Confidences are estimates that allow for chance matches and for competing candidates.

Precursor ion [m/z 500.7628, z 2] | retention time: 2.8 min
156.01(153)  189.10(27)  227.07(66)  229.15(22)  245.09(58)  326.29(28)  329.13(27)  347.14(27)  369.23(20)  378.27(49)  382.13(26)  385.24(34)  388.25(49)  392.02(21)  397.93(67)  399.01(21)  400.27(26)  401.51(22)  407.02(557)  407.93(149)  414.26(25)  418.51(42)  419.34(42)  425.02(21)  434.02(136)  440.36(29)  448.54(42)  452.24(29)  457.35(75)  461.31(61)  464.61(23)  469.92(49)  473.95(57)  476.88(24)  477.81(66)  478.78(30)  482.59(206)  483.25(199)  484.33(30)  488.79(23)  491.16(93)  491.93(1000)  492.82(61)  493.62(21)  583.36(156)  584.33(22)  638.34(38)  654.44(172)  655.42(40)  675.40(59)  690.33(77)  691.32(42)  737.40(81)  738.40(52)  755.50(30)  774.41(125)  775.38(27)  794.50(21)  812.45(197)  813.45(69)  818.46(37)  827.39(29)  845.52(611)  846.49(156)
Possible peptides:
#1 STGTATRVAH [firm]
Chemical formula: C40H69N15O15
Error: +1.3 ppm
Cleavages seen: 7 of 9
Organism: Homo sapiens
Neutral mass: 999.511 Da
Specificity: one end was not made by the enzyme
Order not shown by the fragments: S1-T2, T6-R7
Fragment matches: 156.01 is y1+ | 189.10 is b2+ | 227.07 is y2+ | 326.29 is y3+ | 329.13 is b4-H2O+ | 347.14 is b4+ | 400.27 is b5-H2O+ | 407.02 is y8++ | 491.93 is precursor-H2O++ | 583.36 is y5+ | 584.33 is y5+ isotope | 654.44 is y6+ | 655.42 is y6+ isotope | 675.40 is b7+ | 737.40 is y7-H2O+ | 755.50 is y7+ | 774.41 is b8+ | 775.38 is b8+ isotope | 794.50 is y8-H2O+ | 812.45 is y8+ | 813.45 is y8+ isotope | 827.39 is b9-H2O+ | 845.52 is b9+ | 846.49 is b9+ isotope

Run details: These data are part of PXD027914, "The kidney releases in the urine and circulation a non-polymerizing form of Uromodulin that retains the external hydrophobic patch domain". The sample was prepared from Homo sapiens. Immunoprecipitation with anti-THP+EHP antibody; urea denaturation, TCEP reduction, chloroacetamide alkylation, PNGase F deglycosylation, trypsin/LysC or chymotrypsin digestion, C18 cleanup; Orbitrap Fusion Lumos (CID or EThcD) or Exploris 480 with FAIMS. Sample details: method: Orbitrap Fusion Lumos, chymotrypsin digest, CID. The digest was prepared with chymotrypsin. Fragmentation technique: CID. Fragment m/z values are accurate only to about 0.5.